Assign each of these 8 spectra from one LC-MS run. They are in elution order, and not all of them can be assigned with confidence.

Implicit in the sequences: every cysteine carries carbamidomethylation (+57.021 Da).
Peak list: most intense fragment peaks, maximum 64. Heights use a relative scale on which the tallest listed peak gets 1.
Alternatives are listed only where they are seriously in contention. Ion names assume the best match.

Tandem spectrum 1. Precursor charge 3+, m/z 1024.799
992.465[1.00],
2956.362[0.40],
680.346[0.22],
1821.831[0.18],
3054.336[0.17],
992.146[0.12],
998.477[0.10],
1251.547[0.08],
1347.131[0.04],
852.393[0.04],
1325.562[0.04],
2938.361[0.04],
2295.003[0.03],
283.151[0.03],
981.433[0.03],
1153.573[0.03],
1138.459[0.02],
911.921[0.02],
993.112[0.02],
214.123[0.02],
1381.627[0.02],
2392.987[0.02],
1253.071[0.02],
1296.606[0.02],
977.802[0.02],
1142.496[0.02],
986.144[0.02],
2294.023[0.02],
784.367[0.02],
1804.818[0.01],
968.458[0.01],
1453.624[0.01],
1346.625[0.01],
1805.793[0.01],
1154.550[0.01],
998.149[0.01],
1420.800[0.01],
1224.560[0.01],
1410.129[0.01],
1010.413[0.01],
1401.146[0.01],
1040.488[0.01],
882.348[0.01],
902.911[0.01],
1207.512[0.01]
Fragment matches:
* 680.346 = y5
* 852.393 = y7 +GD
* 981.433 = y8 +E
* 1325.562 = y12
* 1453.624 = y13 +Q
* 1821.831 = y17
* 1346.625 = y25^2
* 882.348 = b8
* 1138.459 = b10 +QQ
* 1251.547 = b11 +I
* 1804.818 = y17-17
* 902.911 = y17-17^2
* 283.151 = b3-98
* 784.367 = b8-98
* 1040.488 = b10-98
* 1153.573 = b11-98
* 1347.131 = y25^2 M+1
Candidate: RGS[Phospho]TSGQQQQIPSALQTGGEEGDYGRER (confidence 80%) or RGSTS[Phospho]GQQQQIPSALQTGGEEGDYGRER (confidence 5%) or another sequence or form (confidence 15%)
Same sequence; the site is what is uncertain.
From protein: Pyridoxamine 5'-phosphate oxidase N-terminal domain-containing protein (SMACR_01281, A0A8S8ZZQ0)

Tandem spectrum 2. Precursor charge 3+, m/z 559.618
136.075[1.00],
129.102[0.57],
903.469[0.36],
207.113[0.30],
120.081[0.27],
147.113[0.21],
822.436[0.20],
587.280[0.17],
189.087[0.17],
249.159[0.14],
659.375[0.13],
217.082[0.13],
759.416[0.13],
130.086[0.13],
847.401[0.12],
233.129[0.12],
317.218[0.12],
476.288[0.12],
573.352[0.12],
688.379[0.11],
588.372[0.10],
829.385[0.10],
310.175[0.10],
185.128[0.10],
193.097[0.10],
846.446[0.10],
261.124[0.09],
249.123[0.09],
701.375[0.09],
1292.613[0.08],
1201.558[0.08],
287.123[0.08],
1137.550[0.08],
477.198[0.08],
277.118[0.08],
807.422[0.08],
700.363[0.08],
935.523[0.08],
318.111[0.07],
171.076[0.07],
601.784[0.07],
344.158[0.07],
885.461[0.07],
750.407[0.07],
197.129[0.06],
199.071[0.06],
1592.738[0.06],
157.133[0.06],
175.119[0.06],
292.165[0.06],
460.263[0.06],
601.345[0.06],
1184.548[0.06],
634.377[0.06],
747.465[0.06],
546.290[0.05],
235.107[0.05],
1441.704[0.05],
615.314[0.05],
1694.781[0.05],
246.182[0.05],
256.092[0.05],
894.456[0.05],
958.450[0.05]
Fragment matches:
* 147.113 = y1 +K
* 310.175 = y2 +Y
* 587.280 = y4 +SW[Trp->Kynurenin]
* 700.363 = y5 +L
* 847.401 = y6 +M[Oxidation]
* 1201.558 = y9 +PEQ
* 235.107 = b2 +AY
* 476.288 = b4 +KL
* 129.102 = y1-18
* 130.086 = y1-17
* 292.165 = y2-18
* 829.385 = y6-18
* 1137.550 = y9-64
* 207.113 = a2
* 136.075 = imm. Y
Candidate: AYKLPEQM[Oxidation]LSW[Trp->Kynurenin]YK (confidence 90%)
Elemental formula: C78H117N17O22S
Intensity explained: 41%
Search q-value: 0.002
From protein: Farnesyl diphosphate synthase (SMACR_03244, A0A8S9A2J7)

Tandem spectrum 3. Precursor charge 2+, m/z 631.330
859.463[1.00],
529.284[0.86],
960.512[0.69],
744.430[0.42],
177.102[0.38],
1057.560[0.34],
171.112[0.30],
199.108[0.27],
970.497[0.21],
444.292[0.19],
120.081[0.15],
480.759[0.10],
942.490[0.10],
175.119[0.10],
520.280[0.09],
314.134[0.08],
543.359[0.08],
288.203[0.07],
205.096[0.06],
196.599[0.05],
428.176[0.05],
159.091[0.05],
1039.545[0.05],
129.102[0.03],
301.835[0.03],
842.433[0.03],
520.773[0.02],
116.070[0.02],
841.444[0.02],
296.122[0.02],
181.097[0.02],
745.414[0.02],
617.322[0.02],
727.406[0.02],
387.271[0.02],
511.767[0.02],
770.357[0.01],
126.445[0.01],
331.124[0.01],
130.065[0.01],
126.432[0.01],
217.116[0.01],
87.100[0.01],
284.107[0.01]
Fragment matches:
* 175.119 = y1 +R
* 288.203 = y2 +L
* 387.271 = y3 +V
* 444.292 = y4 +G
* 543.359 = y5 +V
* 744.430 = y7 +NS
* 859.463 = y8 +N[Deamidated]
* 960.512 = y9 +T
* 480.759 = y9^2
* 1057.560 = y10 +P
* 529.284 = y10^2
* 205.096 = b2 +GF
* 727.406 = y7-17
* 841.444 = y8-18
* 842.433 = y8-17
* 942.490 = y9-18
* 1039.545 = y10-18
* 520.280 = y10-18^2
* 520.773 = y10-17^2
* 177.102 = a2
* 171.112 = PT-28 internal
* 181.097 = PT-18 internal
* 199.108 = PT internal
* 296.122 = PTN[Deamidated]-18 internal
* 314.134 = PTN[Deamidated] internal
* 331.124 = TN[Deamidated]N internal
* 428.176 = PTN[Deamidated]N internal
* 120.081 = imm. F
Candidate: GFPTN[Deamidated]NSVGVLR (confidence 95%)
Elemental formula: C55H88N16O18
Intensity explained: 91%
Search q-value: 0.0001
From protein: Coatomer subunit delta (SMACR_01924, A0A8S8ZHH7)

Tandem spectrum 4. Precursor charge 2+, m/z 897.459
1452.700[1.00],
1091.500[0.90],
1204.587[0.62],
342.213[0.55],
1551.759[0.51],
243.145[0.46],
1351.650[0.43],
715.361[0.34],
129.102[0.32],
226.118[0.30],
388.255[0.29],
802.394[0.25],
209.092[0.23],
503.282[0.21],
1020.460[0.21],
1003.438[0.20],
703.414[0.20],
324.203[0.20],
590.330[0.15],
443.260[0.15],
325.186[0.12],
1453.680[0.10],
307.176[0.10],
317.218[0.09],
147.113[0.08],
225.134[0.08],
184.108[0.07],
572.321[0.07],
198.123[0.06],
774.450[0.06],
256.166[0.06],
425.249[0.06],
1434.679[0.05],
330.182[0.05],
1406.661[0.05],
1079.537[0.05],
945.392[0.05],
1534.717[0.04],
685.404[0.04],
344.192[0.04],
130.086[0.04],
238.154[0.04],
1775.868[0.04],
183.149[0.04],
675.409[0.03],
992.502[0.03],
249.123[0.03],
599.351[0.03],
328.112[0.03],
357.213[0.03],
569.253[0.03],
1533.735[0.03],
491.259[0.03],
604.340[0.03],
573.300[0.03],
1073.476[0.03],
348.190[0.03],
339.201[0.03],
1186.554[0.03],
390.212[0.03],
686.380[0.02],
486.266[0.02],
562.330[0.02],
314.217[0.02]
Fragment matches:
* 147.113 = y1 +K
* 317.218 = y3 +GI
* 388.255 = y4 +A
* 503.282 = y5 +D
* 715.361 = y7 +PD
* 802.394 = y8 +S
* 1020.460 = y9 +W[Dioxidation]
* 1091.500 = y10 +A
* 1204.587 = y11 +I
* 1351.650 = y12 +F
* 1452.700 = y13 +T
* 1551.759 = y14 +V
* 243.145 = b2 +NK
* 342.213 = b3 +V
* 443.260 = b4 +T
* 590.330 = b5 +F
* 703.414 = b6 +I
* 774.450 = b7 +A
* 1406.661 = b12
* 1534.717 = b14 +AG
* 129.102 = y1-18
* 130.086 = y1-17
* 1003.438 = y9-17
* 1434.679 = y13-18
* 225.134 = b2-18
* 226.118 = b2-17
* 324.203 = b3-18
* 325.186 = b3-17
* 425.249 = b4-18
* 572.321 = b5-18
* 573.300 = b5-17
* 685.404 = b6-18
* 686.380 = b6-17
* 314.217 = a3
* 562.330 = a5
* 249.123 = TF internal
* 328.112 = PDD internal
* 330.182 = VTF-18 internal
* 348.190 = VTF internal
* 569.253 = PDDAGI internal
Candidate: NKVTFIAW[Dioxidation]SPDDAGIK (confidence 90%)
Elemental formula: C81H124N20O26
Intensity explained: 87%
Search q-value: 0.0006
From protein: Cofilin (SMACR_12757, A0A8S9A0L3)

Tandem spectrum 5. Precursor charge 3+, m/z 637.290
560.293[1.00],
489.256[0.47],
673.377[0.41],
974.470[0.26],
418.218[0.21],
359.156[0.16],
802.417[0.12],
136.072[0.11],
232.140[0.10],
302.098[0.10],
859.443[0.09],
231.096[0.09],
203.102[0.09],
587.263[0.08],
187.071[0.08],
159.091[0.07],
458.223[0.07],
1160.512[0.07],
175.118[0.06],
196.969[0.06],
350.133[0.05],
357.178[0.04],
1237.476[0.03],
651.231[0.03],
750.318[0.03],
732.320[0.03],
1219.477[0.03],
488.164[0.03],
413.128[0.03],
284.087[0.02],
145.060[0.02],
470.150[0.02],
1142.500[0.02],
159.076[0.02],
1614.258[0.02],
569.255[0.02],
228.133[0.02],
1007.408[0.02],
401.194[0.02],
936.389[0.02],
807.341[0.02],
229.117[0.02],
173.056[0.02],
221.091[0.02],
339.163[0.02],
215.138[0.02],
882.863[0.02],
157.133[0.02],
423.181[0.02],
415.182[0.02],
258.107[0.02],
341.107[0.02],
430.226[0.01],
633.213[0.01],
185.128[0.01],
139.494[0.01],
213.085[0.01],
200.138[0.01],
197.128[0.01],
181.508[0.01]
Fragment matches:
* 175.118 = y1 +R
* 232.140 = y2 +G
* 418.218 = y3 +W
* 489.256 = y4 +A
* 560.293 = y5 +A
* 673.377 = y6 +I
* 802.417 = y7 +E
* 859.443 = y8 +G
* 430.226 = y8^2
* 974.470 = y9 +N[Deamidated]
* 1160.512 = y11 +GE
* 231.096 = b2 +TE
* 359.156 = b3 +Q
* 458.223 = b4 +V
* 587.263 = b5 +E
* 750.318 = b6 +Y
* 807.341 = b7 +G
* 936.389 = b8 +E
* 1237.476 = b11 +N[Deamidated]GE
* 401.194 = y3-17
* 1142.500 = y11-18
* 213.085 = b2-18
* 569.255 = b5-18
* 732.320 = b6-18
* 1219.477 = b11-18
* 203.102 = a2
* 145.060 = N[Deamidated]G-28 internal
* 157.133 = IA-28 internal
* 159.076 = GE-28 internal
* 173.056 = N[Deamidated]G internal
* 185.128 = IA internal
* 187.071 = GE internal
* 200.138 = QV-28 internal
* 221.091 = YG internal
* 228.133 = QV internal
* 229.117 = VE internal
* 258.107 = EQ internal
* 284.087 = GEN[Deamidated]-18 internal
* 302.098 = GEN[Deamidated] internal
* 339.163 = EQV-18 internal
* 350.133 = EYG internal
* 357.178 = EQV internal
* 415.182 = N[Deamidated]GEI internal
* 159.091 = imm. W
Candidate: TEQVEYGEN[Deamidated]GEIAAWGR (confidence 99%)
Elemental formula: C82H120N22O31
Intensity explained: 91%
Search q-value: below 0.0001
From protein: Glutaminase GtaA (SMACR_06286, A0A8S8ZZ04)

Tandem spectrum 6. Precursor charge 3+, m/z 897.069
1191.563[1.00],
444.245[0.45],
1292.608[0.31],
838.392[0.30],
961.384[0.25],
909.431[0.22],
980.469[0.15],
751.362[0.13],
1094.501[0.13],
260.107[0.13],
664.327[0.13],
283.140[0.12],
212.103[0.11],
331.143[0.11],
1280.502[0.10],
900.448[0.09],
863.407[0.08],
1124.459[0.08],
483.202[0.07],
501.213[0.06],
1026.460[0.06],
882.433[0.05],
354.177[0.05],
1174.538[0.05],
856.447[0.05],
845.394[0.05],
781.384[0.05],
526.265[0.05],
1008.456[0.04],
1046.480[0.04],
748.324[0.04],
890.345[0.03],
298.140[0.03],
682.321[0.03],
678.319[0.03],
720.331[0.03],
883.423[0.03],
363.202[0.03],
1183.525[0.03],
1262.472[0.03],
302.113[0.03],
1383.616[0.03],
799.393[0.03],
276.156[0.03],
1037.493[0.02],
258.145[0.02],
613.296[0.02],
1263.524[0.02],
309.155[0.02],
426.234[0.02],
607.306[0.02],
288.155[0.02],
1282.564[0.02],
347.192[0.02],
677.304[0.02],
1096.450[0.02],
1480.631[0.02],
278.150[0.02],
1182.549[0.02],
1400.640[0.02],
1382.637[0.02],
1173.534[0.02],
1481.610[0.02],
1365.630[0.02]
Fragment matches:
* 276.156 = y2 +EK
* 347.192 = y3 +A
* 444.245 = y4 +P
* 607.306 = y5 +Y
* 664.327 = y6 +G
* 751.362 = y7 +S
* 838.392 = y8 +S
* 909.431 = y9 +A
* 980.469 = y10 +A
* 1094.501 = y11 +N
* 1191.563 = y12 +P
* 1292.608 = y13 +T
* 260.107 = b2 +MQ
* 331.143 = b3 +A
* 890.345 = b8
* 961.384 = b9 +A
* 1124.459 = b10 +Y
* 258.145 = y2-18
* 426.234 = y4-18
* 1174.538 = y12-17
* 1037.493 = y21-17^2
* 501.213 = b5-98
* 863.407 = b9-98
* 1026.460 = b10-98
* 1280.502 = b12-18
* 1400.640 = b14-98
* 1480.631 = b14-18
* 1481.610 = b14-17
* 1096.450 = a10
* 212.103 = PN internal
* 283.140 = PNA internal
* 288.155 = SVT internal
* 298.140 = PAE internal
* 354.177 = PNAA internal
* 363.202 = PPPA internal
* 526.265 = PPPAY internal
* 613.296 = PPPAYS internal
Candidate: MQAST[Phospho]PPPAYSSVTPNAASSGYPAEK (confidence 65%) or MQAS[Phospho]TPPPAYSSVTPNAASSGYPAEK (confidence 30%)
Same sequence; the site is what is uncertain.
From protein: Putative signalling cascade component (pro40, Q6KCN9)

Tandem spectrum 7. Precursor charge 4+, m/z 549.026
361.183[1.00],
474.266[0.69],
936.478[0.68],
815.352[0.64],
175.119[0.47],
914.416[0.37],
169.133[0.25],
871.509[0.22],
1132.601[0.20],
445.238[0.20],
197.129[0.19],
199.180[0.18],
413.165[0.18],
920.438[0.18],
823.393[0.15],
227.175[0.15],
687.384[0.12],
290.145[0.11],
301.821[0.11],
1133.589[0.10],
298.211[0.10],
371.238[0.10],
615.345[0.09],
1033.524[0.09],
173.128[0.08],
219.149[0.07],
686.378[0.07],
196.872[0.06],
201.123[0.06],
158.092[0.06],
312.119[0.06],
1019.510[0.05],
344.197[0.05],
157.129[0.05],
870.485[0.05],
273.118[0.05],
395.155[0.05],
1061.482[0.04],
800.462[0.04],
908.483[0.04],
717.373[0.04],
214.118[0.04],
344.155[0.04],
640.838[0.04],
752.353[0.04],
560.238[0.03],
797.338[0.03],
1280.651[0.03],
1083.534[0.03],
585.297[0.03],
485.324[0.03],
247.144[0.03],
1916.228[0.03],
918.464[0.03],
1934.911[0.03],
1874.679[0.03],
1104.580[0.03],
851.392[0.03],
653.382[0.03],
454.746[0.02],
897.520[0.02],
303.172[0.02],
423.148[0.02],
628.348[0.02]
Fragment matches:
* 175.119 = y1 +R
* 290.145 = y2 +D
* 361.183 = y3 +A
* 474.266 = y4 +L
* 815.352 = y7 +D[Dehydrated]DE
* 914.416 = y8 +V
* 1061.482 = y9 +F
* 752.353 = b6
* 823.393 = b7 +A
* 936.478 = b8 +I
* 1033.524 = b9 +P
* 1132.601 = b10 +V
* 158.092 = y1-17
* 273.118 = y2-17
* 344.155 = y3-17
* 585.297 = y5-18
* 797.338 = y7-18
* 918.464 = b8-18
* 908.483 = a8
* 169.133 = PV-28 internal
* 197.129 = PV internal
* 219.149 = VF-28 internal
* 247.144 = VF internal
* 312.119 = VD[Dehydrated]D internal
* 344.197 = PVF internal
Candidate: LKEEHDAIPVFVD[Dehydrated]DELADR (confidence 40%) or LKEEHDAIPVFVDD[Dehydrated]ELADR (confidence 40%) or LKEEHDAIPVFVDDE[Dehydrated]LADR (confidence 10%)
Same sequence; the site is what is uncertain.
From protein: Trehalose-6-phosphate synthase (SMACR_06043, A0A8S8ZHB7)

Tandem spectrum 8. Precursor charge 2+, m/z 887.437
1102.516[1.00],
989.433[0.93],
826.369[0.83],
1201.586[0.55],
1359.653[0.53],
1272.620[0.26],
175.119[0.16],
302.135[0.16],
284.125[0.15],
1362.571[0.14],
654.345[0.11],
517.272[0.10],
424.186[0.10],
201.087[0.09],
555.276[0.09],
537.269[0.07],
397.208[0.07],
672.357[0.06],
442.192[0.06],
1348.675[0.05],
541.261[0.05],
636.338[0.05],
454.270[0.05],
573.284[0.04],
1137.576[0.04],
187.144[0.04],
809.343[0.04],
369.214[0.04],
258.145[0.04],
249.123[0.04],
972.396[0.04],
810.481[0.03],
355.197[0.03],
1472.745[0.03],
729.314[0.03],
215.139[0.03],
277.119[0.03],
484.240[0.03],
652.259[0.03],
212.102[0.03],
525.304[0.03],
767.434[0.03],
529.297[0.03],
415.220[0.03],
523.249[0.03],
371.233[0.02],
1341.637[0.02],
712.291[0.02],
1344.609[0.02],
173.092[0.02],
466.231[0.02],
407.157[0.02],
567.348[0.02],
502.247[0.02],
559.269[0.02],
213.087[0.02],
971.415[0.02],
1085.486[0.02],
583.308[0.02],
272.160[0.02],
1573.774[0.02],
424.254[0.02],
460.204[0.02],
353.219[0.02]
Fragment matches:
* 175.119 = y1 +R
* 517.272 = y4 +NLD
* 729.314 = y6 +N[Ammonia-loss]D
* 826.369 = y7 +P
* 989.433 = y8 +Y
* 1102.516 = y9 +L
* 1201.586 = y10 +V
* 1272.620 = y11 +A
* 1359.653 = y12 +S
* 1472.745 = y13 +I
* 1573.774 = y14 +T
* 201.087 = b2 +AE
* 302.135 = b3 +T
* 415.220 = b4 +I
* 502.247 = b5 +S
* 573.284 = b6 +A
* 672.357 = b7 +V
* 712.291 = y6-17
* 809.343 = y7-17
* 971.415 = y8-18
* 972.396 = y8-17
* 1085.486 = y9-17
* 1341.637 = y12-18
* 284.125 = b3-18
* 397.208 = b4-18
* 484.240 = b5-18
* 555.276 = b6-18
* 654.345 = b7-18
* 767.434 = b8-18
* 173.092 = a2
* 187.144 = TI-28 internal
* 215.139 = TI internal
* 258.145 = SAV internal
* 272.160 = ISA internal
* 652.259 = PN[Ammonia-loss]DNLD internal
Candidate: AETISAVLYPN[Ammonia-loss]DNLDR (confidence 70%) or another sequence or form (confidence 30%)

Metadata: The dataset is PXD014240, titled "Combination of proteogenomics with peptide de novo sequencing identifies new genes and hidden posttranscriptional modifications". organism=Sordaria macrospora. Proteolysis was carried out with trypsin.